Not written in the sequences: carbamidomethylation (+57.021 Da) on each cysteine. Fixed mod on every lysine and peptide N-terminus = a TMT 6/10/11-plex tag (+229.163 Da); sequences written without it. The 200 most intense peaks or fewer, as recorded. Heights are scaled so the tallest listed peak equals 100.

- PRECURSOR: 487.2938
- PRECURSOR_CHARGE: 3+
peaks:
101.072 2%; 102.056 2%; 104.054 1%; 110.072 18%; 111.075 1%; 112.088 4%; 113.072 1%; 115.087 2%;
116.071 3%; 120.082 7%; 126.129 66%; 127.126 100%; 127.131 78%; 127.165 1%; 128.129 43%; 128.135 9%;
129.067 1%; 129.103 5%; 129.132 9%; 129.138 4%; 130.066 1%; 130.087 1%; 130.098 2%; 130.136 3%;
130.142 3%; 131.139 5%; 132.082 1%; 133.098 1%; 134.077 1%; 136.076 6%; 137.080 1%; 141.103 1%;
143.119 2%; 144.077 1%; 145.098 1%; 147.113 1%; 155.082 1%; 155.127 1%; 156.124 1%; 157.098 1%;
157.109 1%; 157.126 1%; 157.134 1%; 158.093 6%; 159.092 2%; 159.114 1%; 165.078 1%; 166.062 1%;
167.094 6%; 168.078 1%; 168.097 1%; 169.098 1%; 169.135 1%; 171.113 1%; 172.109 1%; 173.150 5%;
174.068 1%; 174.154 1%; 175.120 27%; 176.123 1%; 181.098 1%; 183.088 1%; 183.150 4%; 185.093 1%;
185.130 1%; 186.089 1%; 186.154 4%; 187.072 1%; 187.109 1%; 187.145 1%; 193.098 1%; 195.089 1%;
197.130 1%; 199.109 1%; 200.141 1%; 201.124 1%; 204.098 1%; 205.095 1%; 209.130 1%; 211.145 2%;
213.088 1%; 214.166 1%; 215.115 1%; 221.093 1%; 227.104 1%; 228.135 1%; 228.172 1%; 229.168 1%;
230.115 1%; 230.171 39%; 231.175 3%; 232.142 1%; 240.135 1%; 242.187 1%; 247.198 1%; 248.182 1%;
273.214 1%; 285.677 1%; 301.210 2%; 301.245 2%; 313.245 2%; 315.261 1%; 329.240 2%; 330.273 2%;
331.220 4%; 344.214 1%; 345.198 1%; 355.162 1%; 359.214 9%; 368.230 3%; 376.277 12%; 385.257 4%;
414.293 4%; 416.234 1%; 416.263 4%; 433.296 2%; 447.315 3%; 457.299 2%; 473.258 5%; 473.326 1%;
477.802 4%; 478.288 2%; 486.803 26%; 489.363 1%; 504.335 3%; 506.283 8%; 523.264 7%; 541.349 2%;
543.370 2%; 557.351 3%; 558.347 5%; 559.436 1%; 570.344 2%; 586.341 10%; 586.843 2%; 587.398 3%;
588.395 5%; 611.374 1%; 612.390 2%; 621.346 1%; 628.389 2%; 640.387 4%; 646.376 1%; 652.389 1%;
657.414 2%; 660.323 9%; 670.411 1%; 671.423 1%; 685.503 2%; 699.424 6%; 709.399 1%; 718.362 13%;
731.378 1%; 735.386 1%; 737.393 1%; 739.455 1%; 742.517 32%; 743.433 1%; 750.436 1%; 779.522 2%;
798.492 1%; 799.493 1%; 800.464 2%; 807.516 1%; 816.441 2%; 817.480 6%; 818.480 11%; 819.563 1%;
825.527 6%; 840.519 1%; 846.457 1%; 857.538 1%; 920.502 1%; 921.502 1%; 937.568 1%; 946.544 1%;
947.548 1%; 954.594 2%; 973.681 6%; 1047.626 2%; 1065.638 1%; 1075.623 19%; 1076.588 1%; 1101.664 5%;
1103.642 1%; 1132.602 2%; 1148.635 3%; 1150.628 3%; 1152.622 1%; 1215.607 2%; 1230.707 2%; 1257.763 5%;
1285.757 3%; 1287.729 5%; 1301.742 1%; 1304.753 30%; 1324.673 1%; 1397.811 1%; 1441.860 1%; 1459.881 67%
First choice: EFPDKPIR [95%]
Modifications: only the fixed ones | Calculated monoisotopic mass: 1458.8600 Da | Precursor mass error: -0.3 ppm | Protein match: Probable extra-cytoplasmic solute receptor (H16_B0066, Q0K552) | Protein positions: 25-32 | Observed mass: 1458.860 Da | Cleavage: one end was not made by the enzyme
Assignments: 102.06 = imm. E | 112.09 = imm. R-NH3 | 120.08 = imm. F | 126.13 = tag reporter | 127.13 = tag reporter | 127.13 = tag reporter | 128.13 = tag reporter | 128.14 = tag reporter | 129.13 = tag reporter | 129.14 = tag reporter | 130.14 = tag reporter | 130.14 = tag reporter | 131.14 = tag reporter | 157.11 = y1-H2O | 158.09 = y1-NH3 | 175.12 = y1 | 176.12 = y1 13C | 230.17 = tag ion | 231.18 = tag ion 13C | 331.22 = a1 | 359.21 = b1 | 368.23 = y3-NH3 | 385.26 = y3 | 477.80 = y6++ | 478.29 = a2 | 506.28 = b2 | 570.34 = internal-PDK | 718.36 = b4 | 742.52 = y4 | 840.52 = y5-NH3 | 857.54 = y5 | 937.57 = y6-NH3 | 954.59 = y6 | 1047.63 = a5 | 1075.62 = b5 | 1101.66 = y7 | 1257.76 = a7 | 1285.76 = b7 | 1459.88 = precursor

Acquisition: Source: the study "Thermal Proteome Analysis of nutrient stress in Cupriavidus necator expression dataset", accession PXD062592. Organism(s): Cupriavidus necator H16. The sample: strain: H16; material: cells. Protease: trypsin. Source instrument: Q Exactive. Fragments with a clear isotope pattern were recalculated as singly charged ions.